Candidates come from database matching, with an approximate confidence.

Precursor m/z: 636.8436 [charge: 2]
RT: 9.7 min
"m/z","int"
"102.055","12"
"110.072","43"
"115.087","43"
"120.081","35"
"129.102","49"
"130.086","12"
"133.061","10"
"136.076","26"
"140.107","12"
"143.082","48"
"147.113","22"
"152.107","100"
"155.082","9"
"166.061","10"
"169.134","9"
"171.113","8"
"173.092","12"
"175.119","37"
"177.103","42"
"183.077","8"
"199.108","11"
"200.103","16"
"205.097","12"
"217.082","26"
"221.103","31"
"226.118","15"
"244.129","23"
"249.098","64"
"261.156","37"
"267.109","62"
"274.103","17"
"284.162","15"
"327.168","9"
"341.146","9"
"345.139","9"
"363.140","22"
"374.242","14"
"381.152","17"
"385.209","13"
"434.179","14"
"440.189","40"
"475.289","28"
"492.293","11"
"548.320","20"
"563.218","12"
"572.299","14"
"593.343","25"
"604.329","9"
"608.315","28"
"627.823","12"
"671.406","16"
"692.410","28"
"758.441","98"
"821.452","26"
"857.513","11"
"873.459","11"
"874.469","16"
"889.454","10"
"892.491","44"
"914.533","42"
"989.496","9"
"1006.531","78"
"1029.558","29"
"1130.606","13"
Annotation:
m/z 147.113: y1+ +K
m/z 261.156: y2+ +N
m/z 374.242: y3+ +L
m/z 475.289: y4+ +T
m/z 671.406: y5+ +K[Crotonyl]
m/z 758.441: y6+ +S
m/z 857.513: y7+ +V
m/z 914.533: y8+ +G
m/z 1029.558: y9+ +D
m/z 1130.606: y10+ +T
m/z 143.082: b2+ +AA
m/z 244.129: b3+ +T
m/z 129.102: y1-H2O+
m/z 130.086: y1-NH3+
m/z 226.118: b3-H2O+
m/z 341.146: b4-H2O+
m/z 115.087: a2+
m/z 274.103: internal-TDG
m/z 345.139: internal-ATDG
m/z 385.209: internal-SK[Crotonyl]T
Assignment: AATDGVSK[Crotonyl]TLNK
Probability correct: 99%
Modified residues: crotonylation on K8
Molecular formula: C54H93N15O20
Calculated monoisotopic mass: 1271.6721 Da
Error: +0.4 ppm
Matched intensity: 34%
Bond coverage: 10 of 11
Source protein: Flagellar hook-associated protein 2 (fliD, P58297)
Species: Escherichia coli

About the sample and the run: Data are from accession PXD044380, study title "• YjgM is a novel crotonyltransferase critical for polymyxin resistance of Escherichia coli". Sample from Escherichia coli. Sample details: material: whole-cell protein; genotype: wild type; extract: crotonyl-lysine peptide enrichment. The digestion used trypsin. Fragmentation by HCD; spectra measured on Q Exactive.